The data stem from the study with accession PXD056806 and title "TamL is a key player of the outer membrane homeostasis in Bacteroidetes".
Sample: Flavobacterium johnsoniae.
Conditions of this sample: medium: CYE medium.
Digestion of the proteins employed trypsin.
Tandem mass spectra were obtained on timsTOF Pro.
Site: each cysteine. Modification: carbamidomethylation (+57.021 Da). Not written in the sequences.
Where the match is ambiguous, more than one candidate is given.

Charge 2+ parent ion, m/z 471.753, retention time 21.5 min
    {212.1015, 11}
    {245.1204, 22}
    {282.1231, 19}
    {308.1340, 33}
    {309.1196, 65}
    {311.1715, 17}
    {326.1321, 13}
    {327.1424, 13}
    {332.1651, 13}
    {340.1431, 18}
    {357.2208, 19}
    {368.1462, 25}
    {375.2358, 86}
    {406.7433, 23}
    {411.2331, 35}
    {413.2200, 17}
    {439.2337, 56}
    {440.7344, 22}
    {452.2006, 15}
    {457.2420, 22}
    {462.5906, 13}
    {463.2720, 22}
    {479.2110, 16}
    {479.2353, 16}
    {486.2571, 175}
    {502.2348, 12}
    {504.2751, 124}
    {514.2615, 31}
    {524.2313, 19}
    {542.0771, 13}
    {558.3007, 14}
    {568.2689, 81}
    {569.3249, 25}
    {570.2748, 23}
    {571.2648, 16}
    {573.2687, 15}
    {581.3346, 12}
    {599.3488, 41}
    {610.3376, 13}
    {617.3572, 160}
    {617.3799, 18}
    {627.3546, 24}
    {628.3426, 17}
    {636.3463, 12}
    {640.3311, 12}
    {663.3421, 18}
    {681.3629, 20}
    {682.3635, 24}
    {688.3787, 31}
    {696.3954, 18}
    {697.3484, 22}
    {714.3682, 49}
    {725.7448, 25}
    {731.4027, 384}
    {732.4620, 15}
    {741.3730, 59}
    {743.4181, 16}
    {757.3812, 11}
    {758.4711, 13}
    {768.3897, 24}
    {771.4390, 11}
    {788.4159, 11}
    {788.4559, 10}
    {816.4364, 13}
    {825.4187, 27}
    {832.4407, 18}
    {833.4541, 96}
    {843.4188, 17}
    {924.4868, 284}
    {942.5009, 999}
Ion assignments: y3 +LSR = 375.24; y4 +E = 504.28; y5 +L = 617.36; y6 +N = 731.40; b2 +QT[Dehydrated] = 212.10; b4 +NL = 439.23; b5 +E = 568.27; b6 +L = 681.36; b7 +S = 768.39; y2-NH3 = 245.12; y3-H2O = 357.22; y5-H2O = 599.35; y6-NH3 = 714.37; b3-H2O = 308.13; b3-NH3 = 309.12; b6-H2O = 663.34; a4 = 411.23; parent = 942.50; int T[Dehydrated]NL = 311.17
Likeliest peptide: QT[Dehydrated]NLELSR [0.85]
PTMs: dehydration on T2
Chemical formula: C39H67N13O14
Matched intensity: 61%
Bonds covered: 6 of 7
Observed mass: 941.491 Da
Order not shown by the fragments: Q1-T2